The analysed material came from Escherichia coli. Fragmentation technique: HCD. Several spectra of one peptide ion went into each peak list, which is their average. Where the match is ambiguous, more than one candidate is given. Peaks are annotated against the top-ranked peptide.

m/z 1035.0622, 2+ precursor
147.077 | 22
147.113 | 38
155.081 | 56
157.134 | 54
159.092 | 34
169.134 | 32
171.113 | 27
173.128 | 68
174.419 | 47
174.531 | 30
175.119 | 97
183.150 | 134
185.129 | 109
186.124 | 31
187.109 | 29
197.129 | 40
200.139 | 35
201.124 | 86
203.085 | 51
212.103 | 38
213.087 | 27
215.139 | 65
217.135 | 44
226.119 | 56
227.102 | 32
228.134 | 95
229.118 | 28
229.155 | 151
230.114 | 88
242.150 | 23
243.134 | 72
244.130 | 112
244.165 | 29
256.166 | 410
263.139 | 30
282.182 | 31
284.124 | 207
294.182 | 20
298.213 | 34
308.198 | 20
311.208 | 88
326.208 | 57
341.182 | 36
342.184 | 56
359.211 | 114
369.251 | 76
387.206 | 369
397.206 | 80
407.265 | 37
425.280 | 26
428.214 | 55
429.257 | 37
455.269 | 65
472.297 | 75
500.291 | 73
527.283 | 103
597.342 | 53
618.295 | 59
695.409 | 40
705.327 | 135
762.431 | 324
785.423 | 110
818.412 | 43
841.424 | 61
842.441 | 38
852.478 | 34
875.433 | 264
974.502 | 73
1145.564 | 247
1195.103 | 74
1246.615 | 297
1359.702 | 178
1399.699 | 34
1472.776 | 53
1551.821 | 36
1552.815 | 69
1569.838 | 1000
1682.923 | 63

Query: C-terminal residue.
Arginine, R.

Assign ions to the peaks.
ion	m/z
y1	175.119
y7	618.295
y8	705.327
y9	818.412
y10	875.433
y11	974.502
y13	1145.564
y14	1246.615
y15	1359.702
y16	1472.776
y17	1569.838
y17^2+	785.423
y18	1682.923
b2	185.129
b3	256.166
b4	387.206
b5	500.291
b6	597.342
y17-H2O	1551.821
y17-NH3	1552.815
a2	157.134
a4	359.211
a5	472.297
internal-GI	171.113
internal-IS-CO	173.128
internal-LT-H2O	197.129
internal-IS	201.124
internal-AM	203.085
internal-LT	215.139
internal-MLP	342.184
internal-PILT	425.280
internal-IAML	429.257
internal-MLPI	455.269

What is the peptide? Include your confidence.
AIAMLPILTGNVGISGGNSGAR, secure, 99%

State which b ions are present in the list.
b2, b3, b4, b5 and b6.

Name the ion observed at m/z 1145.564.
For m/z 1145.564, the assignment is y13: the last 13 residues (GNVGISGGNSGAR), charge 1+.

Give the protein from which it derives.
Putative dimethyl sulfoxide reductase chain YnfE (ynfE, P77374), residues 390 to 411.

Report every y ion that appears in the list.
y1, y7, y8, y9, y10, y11, y13, y14, y15, y16, y17 and y18.